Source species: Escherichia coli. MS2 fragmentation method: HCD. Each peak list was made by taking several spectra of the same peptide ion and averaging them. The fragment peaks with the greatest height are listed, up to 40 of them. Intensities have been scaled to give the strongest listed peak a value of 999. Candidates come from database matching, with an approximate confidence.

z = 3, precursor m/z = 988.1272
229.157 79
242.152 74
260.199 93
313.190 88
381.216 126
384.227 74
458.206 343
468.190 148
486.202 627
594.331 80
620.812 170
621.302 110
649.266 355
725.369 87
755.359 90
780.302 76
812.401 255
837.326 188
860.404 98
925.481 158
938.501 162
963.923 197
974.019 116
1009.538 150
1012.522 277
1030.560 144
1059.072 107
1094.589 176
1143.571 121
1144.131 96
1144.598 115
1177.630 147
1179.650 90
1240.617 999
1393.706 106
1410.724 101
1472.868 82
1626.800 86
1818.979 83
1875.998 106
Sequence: Q(-17.03)STWYMGLGTDIDTGLPMSLSMNVYAK
Posterior probability: 0.99
Not ruled out: -
Elemental formula: C131H200N30O42S3
Cleavages seen: 14 of 26
Protein: Nucleoside-specific channel-forming protein Tsx (tsx, P0A927)
Organism: Escherichia coli
Order not shown by the fragments: Q1-W4, L8-I12, D13-T14, G15-L16, N23-V24, Y25-K27
Fragment assignments: 381.216 = y3, 458.206 = a4, 468.190 = b4-18, 486.202 = b4, 594.331 = y5, 620.812 = y11(2+), 649.266 = b5, 725.369 = y6, 780.302 = b6, 812.401 = y7, 837.326 = b7, 925.481 = y8, 1012.522 = y9, 1143.571 = y10, 1240.617 = y11, 1393.706 = y13-17, 1410.724 = y13, 1626.800 = y15